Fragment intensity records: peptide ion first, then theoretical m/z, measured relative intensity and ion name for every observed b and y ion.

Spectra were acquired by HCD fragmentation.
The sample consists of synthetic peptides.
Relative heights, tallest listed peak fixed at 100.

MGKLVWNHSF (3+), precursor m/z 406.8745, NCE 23
  166.0863(11%) <y1>
  189.0692(1%) <b2>
  253.1183(13%) <y2>
  265.1620(2%) <b5++>
  317.1642(3%) <b3>
  345.6534(5%) <y5++>
  358.2016(1%) <b6++>
  390.1772(15%) <y3>
  395.1876(2%) <y6++>
  430.2483(6%) <b4>
  451.7296(1%) <y7++>
  483.7525(3%) <b8++>
  504.2201(21%) <y4>
  515.7771(4%) <y8++>
  527.2686(5%) <b9++>
  529.3167(6%) <b5>
  544.2878(100%) <y9++>
  690.2994(34%) <y5>
  715.3960(1%) <b6>
  789.3679(18%) <y6>
  829.4389(1%) <b7>
  902.4519(19%) <y7>

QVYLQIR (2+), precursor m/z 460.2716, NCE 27
  175.1190(11%) <y1>
  228.1343(8%) <b2>
  265.1765(2%) <y4++>
  288.2030(18%) <y2>
  346.7081(11%) <y5++>
  391.1976(2%) <b3>
  416.2616(54%) <y3>
  504.2816(1%) <b4>
  529.3456(44%) <y4>
  692.4090(100%) <y5>
  791.4774(6%) <y6>

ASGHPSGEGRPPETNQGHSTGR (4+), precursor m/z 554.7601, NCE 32
  175.1190(2%) <y1>
  232.1404(1%) <y2>
  279.1432(8%) <y5++>
  307.6539(4%) <y6++>
  333.1881(4%) <y3>
  353.1568(35%) <b4>
  420.2201(25%) <y4>
  427.5374(2%) <y12+++>
  428.7047(1%) <y8++>
  450.2096(1%) <b5>
  454.2129(1%) <b14+++>
  468.7177(5%) <b10++>
  479.2285(3%) <y9++>
  492.2272(1%) <b15+++>
  498.5783(10%) <y14+++>
  537.2416(7%) <b6>
  543.7498(1%) <y10++>
  557.2791(11%) <y5>
  560.5997(3%) <y16+++>
  589.6104(8%) <y17+++>
  592.2762(3%) <y11++>
  599.6068(3%) <b18+++>
  614.3005(15%) <y6>
  621.9612(100%) <y18+++>
  630.2918(5%) <b13++>
  640.8026(15%) <y12++>
  667.6476(2%) <y19+++>
  680.8157(4%) <b14++>
  681.3072(3%) <b21+++>
  686.6547(2%) <y20+++>
  715.6654(2%) <y21+++>
  737.8371(7%) <b15++>
  742.3591(3%) <y7>
  747.3638(7%) <y14++>
  801.8664(2%) <b16++>
  811.8851(2%) <y15++>
  830.3771(8%) <b17++>
  840.3959(27%) <y16++>
  856.4020(1%) <y8>
  883.9119(55%) <y17++>
  932.4382(9%) <y18++>
  1280.5978(2%) <y12>

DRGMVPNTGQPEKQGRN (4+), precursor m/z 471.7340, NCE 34
  133.0608(60%) <y1>
  272.1353(14%) <b2>
  289.1619(3%) <y2>
  328.6629(2%) <b6++>
  329.1568(16%) <b3>
  346.1833(15%) <y3>
  414.7198(46%) <y7++>
  442.5567(38%) <y12+++>
  460.1973(100%) <b4>
  474.2419(37%) <y4>
  507.2598(20%) <y9++>
  557.7836(41%) <y10++>
  559.2657(99%) <b5>
  590.3005(19%) <y16+++>
  602.3369(16%) <y5>
  614.8051(26%) <y11++>
  641.7959(9%) <b12++>
  663.3315(26%) <y12++>
  770.3614(4%) <b7>
  828.4323(45%) <y7>
  1013.5123(4%) <y9>

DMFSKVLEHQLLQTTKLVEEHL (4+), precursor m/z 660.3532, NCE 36
  132.1019(38%) <y1>
  247.0747(99%) <b2>
  269.1608(94%) <y2>
  370.2029(3%) <y6++>
  394.1431(25%) <b3>
  398.2034(36%) <y3>
  434.2504(20%) <y7++>
  481.1751(12%) <b4>
  484.7742(9%) <y8++>
  527.2460(33%) <y4>
  535.2980(11%) <y9++>
  544.2657(31%) <b9++>
  563.6492(35%) <y14+++>
  599.3273(77%) <y10++>
  606.6634(7%) <y15+++>
  608.2950(63%) <b10++>
  626.3144(62%) <y5>
  644.3581(21%) <y16+++>
  655.8694(80%) <y11++>
  664.8370(27%) <b11++>
  671.6995(17%) <b17+++>
  677.3809(29%) <y17+++>
  708.3385(11%) <b6>
  712.4114(55%) <y12++>
  720.0792(32%) <y18+++>
  721.3790(33%) <b12++>
  739.3985(71%) <y6>
  749.0898(91%) <y19+++>
  776.4407(40%) <y13++>
  785.4083(21%) <b13++>
  790.7506(10%) <b20+++>
  798.1127(100%) <y20+++>
  821.4226(12%) <b7>
  835.9322(13%) <b14++>
  836.4370(15%) <b21+++>
  844.9702(21%) <y14++>
  867.4935(21%) <y7>
  886.4560(8%) <b15++>
  909.4915(19%) <y15++>
  950.5035(25%) <b16++>
  966.0334(19%) <y16++>
  968.5411(11%) <y8>
  1007.0455(7%) <b17++>
  1015.5677(9%) <y17++>
  1069.5887(12%) <y9>
  1087.5240(8%) <b9>
  1197.6473(6%) <y10>

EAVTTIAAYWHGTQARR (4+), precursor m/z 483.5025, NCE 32
  175.1190(6%) <y1>
  201.0870(12%) <b2>
  300.1554(2%) <b3>
  337.8459(1%) <y8+++>
  344.6961(7%) <y6++>
  392.2003(4%) <y9+++>
  413.2256(18%) <y7++>
  415.8794(3%) <y10+++>
  439.5584(8%) <y11+++>
  477.2531(3%) <y12+++>
  506.2652(20%) <y8++>
  587.7969(24%) <y9++>
  622.3090(1%) <b11++>
  623.3154(40%) <y10++>
  650.8196(6%) <b12++>
  658.8340(100%) <y11++>
  715.3760(24%) <y12++>
  765.8998(12%) <y13++>
  816.4237(7%) <y14++>

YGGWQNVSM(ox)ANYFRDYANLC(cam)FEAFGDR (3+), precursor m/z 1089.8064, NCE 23
  175.1190(9%) <y1>
  278.1135(8%) <b3>
  347.1674(6%) <y3>
  464.1928(15%) <b4>
  565.2729(7%) <y5>
  592.2514(20%) <b5>
  694.3155(7%) <y6>
  706.2944(5%) <b6>
  731.8246(4%) <y12++>
  789.3381(9%) <y13++>
  805.3628(29%) <b7>
  841.3839(12%) <y7>
  867.3887(11%) <y14++>
  940.9229(12%) <y15++>
  984.9203(4%) <b16++>
  1001.4146(25%) <y8>
  1020.4389(7%) <b17++>
  1022.4545(15%) <y16++>
  1077.4603(5%) <b18++>
  1079.4760(18%) <y17++>
  1114.4987(10%) <y9>
  1114.9945(21%) <y18++>
  1134.0023(9%) <b19++>
  1188.5122(17%) <y19++>
  1214.0177(5%) <b20++>
  1224.5103(4%) <b11>
  1228.5415(17%) <y10>
  1232.0283(100%) <y20++>
  1281.5625(25%) <y21++>
  1299.5786(11%) <y11>
  1338.5840(54%) <y22++>
  1462.6420(4%) <y12>

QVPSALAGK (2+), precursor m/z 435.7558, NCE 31
  147.1128(7%) <y1>
  204.1343(9%) <y2>
  228.1343(12%) <b2>
  275.1714(19%) <y3>
  322.1923(42%) <y7++>
  388.2554(9%) <y4>
  459.2926(13%) <y5>
  546.3246(28%) <y6>
  643.3774(100%) <y7>

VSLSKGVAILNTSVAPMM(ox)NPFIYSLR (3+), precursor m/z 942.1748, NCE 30
  175.1190(21%) <y1>
  187.1077(9%) <b2>
  288.2030(10%) <y2>
  538.2984(21%) <y4>
  541.8320(14%) <b11++>
  592.3559(15%) <b12++>
  644.3149(9%) <y10++>
  671.4086(9%) <b7>
  692.8412(82%) <y11++>
  728.3598(33%) <y12++>
  742.4457(14%) <b8>
  855.5298(36%) <b9>
  895.5036(45%) <y7>
  968.6139(25%) <b10>
  1009.5466(30%) <y8>
  1156.5819(12%) <y9>
  1384.6752(100%) <y11>
  1440.8420(11%) <b15>
  1455.7123(25%) <y12>

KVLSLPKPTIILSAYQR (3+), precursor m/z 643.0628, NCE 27
  175.1190(8%) <y1>
  228.1707(14%) <b2>
  303.1775(3%) <y2>
  312.6586(2%) <y5++>
  341.2547(15%) <b3>
  369.2007(5%) <y6++>
  425.7427(2%) <y7++>
  428.2867(8%) <b4>
  432.2893(4%) <b8++>
  466.2408(15%) <y3>
  482.8131(5%) <b9++>
  539.3552(14%) <b10++>
  541.3708(35%) <b5>
  581.3350(22%) <y10++>
  595.8972(20%) <b11++>
  624.3100(82%) <y5>
  638.4236(12%) <b6>
  645.3824(3%) <y11++>
  652.4392(18%) <b12++>
  693.9088(31%) <y12++>
  695.9553(3%) <b13++>
  731.4738(2%) <b14++>
  737.3940(65%) <y6>
  750.4509(8%) <y13++>
  766.5186(12%) <b7>
  793.9669(22%) <y14++>
  850.5089(100%) <y15++>
  900.0431(35%) <y16++>
  963.5622(9%) <y8>
  1064.6099(5%) <y9>
  1077.7030(6%) <b10>
  1161.6626(19%) <y10>
  1190.7871(3%) <b11>

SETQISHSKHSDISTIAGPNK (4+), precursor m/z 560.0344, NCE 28
  131.0815(3%) <y2++>
  147.1128(9%) <y1>
  217.0819(25%) <b2>
  243.6372(6%) <y5++>
  300.1792(5%) <y6++>
  358.2085(16%) <y3>
  415.2299(51%) <y4>
  446.1881(5%) <b4>
  486.2671(100%) <y5>
  513.2462(4%) <b14+++>
  546.9288(4%) <b15+++>
  599.3511(20%) <y6>
  674.3519(53%) <y19+++>
  700.3988(9%) <y7>
  717.3661(11%) <y20+++>
  725.8497(14%) <b13++>
  769.3657(12%) <b14++>
  787.4308(6%) <y8>
  819.8895(57%) <b15++>
  876.4316(13%) <b16++>

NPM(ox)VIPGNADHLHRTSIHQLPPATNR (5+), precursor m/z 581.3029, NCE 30
  175.1190(7%) <y1>
  212.1030(7%) <b2>
  279.6534(16%) <y5++>
  328.1797(99%) <y6++>
  359.1384(5%) <b3>
  390.2096(5%) <y3>
  448.7511(1%) <y8++>
  458.2068(11%) <b4>
  461.2467(12%) <y4>
  517.2805(3%) <y9++>
  543.2974(4%) <y14+++>
  557.2791(1%) <b15+++>
  558.2994(78%) <y5>
  571.2908(10%) <b5>
  626.6783(4%) <y16+++>
  655.3522(100%) <y6>
  665.0207(7%) <y17+++>
  668.3436(2%) <b6>
  669.6708(8%) <b18+++>
  712.3569(13%) <b19+++>
  745.7212(3%) <y20+++>
  750.0516(3%) <b20+++>
  768.4363(5%) <y7>
  778.0721(10%) <y21+++>
  896.4948(5%) <y8>

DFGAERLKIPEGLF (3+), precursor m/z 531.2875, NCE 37
  166.0863(100%) <y1>
  263.1026(13%) <b2>
  279.1703(6%) <y2>
  320.1241(8%) <b3>
  515.7877(5%) <b9++>
  562.2871(13%) <y5>
  657.3461(7%) <b12++>
  665.3799(17%) <y12++>
  676.3049(4%) <b6>
  789.3890(4%) <b7>
  917.4839(9%) <b8>
  1030.5680(8%) <b9>